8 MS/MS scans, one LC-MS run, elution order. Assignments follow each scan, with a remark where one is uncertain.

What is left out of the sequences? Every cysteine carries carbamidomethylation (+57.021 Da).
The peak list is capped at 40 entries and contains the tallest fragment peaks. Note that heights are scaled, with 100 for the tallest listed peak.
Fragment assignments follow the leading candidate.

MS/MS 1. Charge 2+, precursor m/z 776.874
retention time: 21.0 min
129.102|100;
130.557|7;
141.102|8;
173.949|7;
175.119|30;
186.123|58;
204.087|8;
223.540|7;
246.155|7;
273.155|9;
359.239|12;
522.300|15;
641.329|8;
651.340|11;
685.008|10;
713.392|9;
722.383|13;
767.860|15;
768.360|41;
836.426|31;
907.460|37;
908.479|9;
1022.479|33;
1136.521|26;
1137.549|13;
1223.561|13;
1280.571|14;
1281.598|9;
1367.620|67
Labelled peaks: none made
Call: none found
Measured neutral mass: 1551.733 Da

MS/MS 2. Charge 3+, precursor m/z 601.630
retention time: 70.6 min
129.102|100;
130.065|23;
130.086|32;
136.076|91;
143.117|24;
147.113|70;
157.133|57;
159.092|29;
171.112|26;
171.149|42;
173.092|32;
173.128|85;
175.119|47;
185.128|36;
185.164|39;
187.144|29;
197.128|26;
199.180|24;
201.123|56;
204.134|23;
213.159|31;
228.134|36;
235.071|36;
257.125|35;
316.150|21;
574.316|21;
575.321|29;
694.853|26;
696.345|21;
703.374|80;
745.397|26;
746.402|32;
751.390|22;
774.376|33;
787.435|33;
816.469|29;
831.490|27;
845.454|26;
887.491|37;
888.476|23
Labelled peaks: y1 (147.113), y2 (204.134), y6 (575.321), y8 (703.374), y10 (887.491), b2 (201.123), y1-H2O (129.102), y1-NH3 (130.086), a2 (173.128)
Call: SLNPDECVAIGASVQGGK at M+1 - 0.40; SLNPDECVALGASVQGGK at M+1 - 0.40; SLN[Deamidated]PDECVAIGASVQGGK - 0.10
Measured neutral mass: 1801.868 Da (M+1 peak)

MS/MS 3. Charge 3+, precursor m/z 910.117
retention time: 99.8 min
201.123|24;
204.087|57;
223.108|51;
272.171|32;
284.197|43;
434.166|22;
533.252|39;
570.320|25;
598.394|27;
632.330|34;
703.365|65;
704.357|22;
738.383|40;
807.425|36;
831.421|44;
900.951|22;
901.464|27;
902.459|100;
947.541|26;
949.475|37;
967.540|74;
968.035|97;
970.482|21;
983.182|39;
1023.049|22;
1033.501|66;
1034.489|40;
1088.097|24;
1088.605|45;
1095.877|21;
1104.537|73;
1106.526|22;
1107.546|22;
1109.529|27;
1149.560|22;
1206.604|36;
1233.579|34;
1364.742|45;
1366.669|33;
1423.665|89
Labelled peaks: y5 (533.252), y6 (632.330), y7 (703.365), y8 (831.421), y9 (902.459), y10 (1033.501), y11 (1104.537), y12 (1233.579), b6 (598.394), b8 (947.541), y2-NH3 (201.123), internal GII (284.197)
Call: SKVGIIYWSSTGNTEAMAQAVEEGAK at M+1 - 0.90
Formula: C118H187N31O41S; Measured neutral mass: 2727.329 Da (M+1 peak); Order taken from the database: S1-I6, Y7-W8, S9-T14, E22-K26

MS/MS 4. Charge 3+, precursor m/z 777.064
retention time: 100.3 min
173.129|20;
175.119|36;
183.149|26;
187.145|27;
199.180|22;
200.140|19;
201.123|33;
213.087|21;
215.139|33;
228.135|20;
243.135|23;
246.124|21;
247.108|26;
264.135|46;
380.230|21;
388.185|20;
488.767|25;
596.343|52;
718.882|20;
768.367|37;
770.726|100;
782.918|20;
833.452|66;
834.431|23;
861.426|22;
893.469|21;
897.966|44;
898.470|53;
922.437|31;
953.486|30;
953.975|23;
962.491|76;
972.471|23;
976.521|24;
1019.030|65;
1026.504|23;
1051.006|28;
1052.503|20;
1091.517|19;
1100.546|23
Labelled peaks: y12^2 (718.882), y13^2 (782.918), y14^2 (833.452), y15^2 (897.966), y16^2 (962.491), y17^2 (1019.030), y18^2 (1100.546), b18^2 (1091.517), y16-H2O^2 (953.486), y16-NH3^2 (953.975), b3-NH3 (388.185), a2 (264.135), p-H2O^3 (770.726), internal LS-CO (173.129), internal LS (201.123), internal LE-CO (215.139), internal LE (243.135), y15^2 M+1 (898.470)
Call: QYLEETQSEVRETFLSQLK at M+1 - 0.90
Formula: C102H162N26O36; Measured neutral mass: 2328.170 Da (M+1 peak); Order taken from the database: S8-L18

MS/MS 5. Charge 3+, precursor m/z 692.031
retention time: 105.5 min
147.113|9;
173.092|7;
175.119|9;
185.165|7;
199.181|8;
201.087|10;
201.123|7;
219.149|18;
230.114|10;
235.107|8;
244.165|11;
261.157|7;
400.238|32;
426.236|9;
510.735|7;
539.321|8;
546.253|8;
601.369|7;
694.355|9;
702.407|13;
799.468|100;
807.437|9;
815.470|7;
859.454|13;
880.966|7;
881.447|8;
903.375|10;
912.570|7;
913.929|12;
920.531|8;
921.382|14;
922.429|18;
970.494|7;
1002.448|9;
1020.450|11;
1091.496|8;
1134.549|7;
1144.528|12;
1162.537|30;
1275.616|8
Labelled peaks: y1 (147.113), y3 (261.157), y6 (601.369), y7 (702.407), y8 (799.468), y8^2 (400.238), y18^2 (880.966), b2 (201.087), b9 (921.382), b10 (1020.450), b11 (1091.496), b12 (1162.537), b13 (1275.616), b9-H2O (903.375), b10-H2O (1002.448), b12-H2O (1144.528), a2 (173.092), a12 (1134.549), internal PTIN (426.236), internal PTINI (539.321)
Call: EALGEENVGVAALPTINIGGK with a sodium ion in place of a proton (+21.982 Da) (unlocalised) - 0.90
Measured neutral mass: 2073.071 Da

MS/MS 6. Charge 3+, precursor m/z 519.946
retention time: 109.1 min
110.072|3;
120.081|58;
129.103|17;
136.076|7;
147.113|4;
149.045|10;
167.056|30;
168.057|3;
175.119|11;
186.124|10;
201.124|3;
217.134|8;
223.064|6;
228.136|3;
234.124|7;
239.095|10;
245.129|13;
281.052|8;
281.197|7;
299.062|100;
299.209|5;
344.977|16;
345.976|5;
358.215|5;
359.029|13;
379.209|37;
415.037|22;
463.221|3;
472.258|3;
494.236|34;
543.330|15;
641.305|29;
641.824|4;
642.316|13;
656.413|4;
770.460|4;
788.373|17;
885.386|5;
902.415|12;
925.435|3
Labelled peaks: y1 (175.119), y3 (379.209), y4 (494.236), y5 (641.305), y6 (788.373), y7 (902.415), b3 (299.209), b5 (543.330), b6 (656.413), b7 (770.460), y7-NH3 (885.386), b3-H2O (281.197), internal PF-CO (217.134), internal IN (228.136), internal PF (245.129), internal PFI (358.215), internal PFIN (472.258), immonium F (120.081)
Call: GK[Methyl]VPFINFFDGFR - 0.65
Measured neutral mass: 1556.816 Da

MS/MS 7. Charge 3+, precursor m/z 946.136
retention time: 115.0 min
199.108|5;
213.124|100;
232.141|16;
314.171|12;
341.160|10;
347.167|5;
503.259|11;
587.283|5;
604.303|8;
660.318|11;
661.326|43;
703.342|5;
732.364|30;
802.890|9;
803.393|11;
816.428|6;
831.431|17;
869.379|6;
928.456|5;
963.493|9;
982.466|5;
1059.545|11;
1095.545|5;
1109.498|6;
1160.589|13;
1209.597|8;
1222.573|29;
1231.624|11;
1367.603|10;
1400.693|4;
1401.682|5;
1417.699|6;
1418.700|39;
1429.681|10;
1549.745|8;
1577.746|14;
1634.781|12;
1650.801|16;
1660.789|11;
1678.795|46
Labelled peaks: y2 (232.141), y3 (347.167), y5 (503.259), y6 (604.303), y7 (661.326), y8 (732.364), y9 (831.431), y11 (1059.545), y12 (1160.589), y13 (1231.624), y14 (1417.699), b6 (703.342), b7 (816.428), b8 (963.493), b11 (1222.573), b13 (1418.700), y6-NH3 (587.283), y10-H2O (928.456), b13-H2O (1400.693), b13-NH3 (1401.682)
Call: IPSYNQLFSGDPVWATLDVAGTGVDGR at M+1 - 0.99
Formula: C127H191N33O41; Measured neutral mass: 2835.386 Da (M+1 peak); Order taken from the database: I1-Q6, S9-D11, P12-V13, L17-D18, G23-V24, G26-R27

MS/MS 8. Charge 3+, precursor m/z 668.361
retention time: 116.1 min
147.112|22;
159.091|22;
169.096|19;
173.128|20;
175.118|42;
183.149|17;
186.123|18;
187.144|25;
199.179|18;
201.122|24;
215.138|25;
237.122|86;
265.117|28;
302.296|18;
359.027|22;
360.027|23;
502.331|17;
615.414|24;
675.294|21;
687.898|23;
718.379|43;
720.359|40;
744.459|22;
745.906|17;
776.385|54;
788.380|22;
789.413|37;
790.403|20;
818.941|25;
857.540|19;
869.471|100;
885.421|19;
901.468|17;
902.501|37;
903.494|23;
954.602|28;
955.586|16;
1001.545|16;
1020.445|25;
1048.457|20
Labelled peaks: y1 (147.112), y6 (718.379), y7 (789.413), y8 (902.501), b6 (675.294), b7 (788.380)
Call: MACLAQLVNVIAPIMTEK at M+1 - 0.90
Formula: C87H152N22O25S3; Measured neutral mass: 2002.061 Da (M+1 peak); Order taken from the database: M1-Q6, V8-V10, P13-E17

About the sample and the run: Digestion of the proteins employed trypsin.